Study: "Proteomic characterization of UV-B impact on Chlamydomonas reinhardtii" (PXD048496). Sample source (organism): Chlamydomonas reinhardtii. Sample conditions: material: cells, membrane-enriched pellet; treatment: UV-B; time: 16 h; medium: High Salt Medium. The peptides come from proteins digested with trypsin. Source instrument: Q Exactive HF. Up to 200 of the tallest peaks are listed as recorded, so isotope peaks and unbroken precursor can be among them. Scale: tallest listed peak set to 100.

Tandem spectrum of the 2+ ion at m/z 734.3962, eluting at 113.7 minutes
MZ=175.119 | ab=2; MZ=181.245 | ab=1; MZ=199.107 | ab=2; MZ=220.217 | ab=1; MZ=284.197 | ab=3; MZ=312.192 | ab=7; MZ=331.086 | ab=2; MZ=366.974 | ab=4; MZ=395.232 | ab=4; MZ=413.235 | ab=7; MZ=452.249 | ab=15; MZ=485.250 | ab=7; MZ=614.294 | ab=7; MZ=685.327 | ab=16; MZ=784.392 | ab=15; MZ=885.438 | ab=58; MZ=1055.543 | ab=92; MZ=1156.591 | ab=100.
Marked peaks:
- 175.119: y1
- 199.107: b2
- 284.197: a3
- 312.192: b3
- 395.232: b4-18
- 413.235: b4
- 452.249: b5-18
- 485.250: y3
- 614.294: y4
- 685.327: y5
- 784.392: y6
- 885.438: y7
- 1055.543: y9
- 1156.591: y10
Leading candidate: [Formyl]-VALTGLTVAEYFR
Posterior probability: 90%
Mods: formylation on the N-terminus; Elemental formula: C68H106N16O20; Theoretical neutral mass: 1466.7769 Da; Error: +0.6 ppm; Bonds covered: 9 of 12; Protein match: ATP synthase subunit beta, mitochondrial (ATP2, P38482); Organism: Chlamydomonas reinhardtii; Measured neutral mass: 1466.778 Da; Order not shown by the fragments: V1-A2, G5-L6, Y11-F12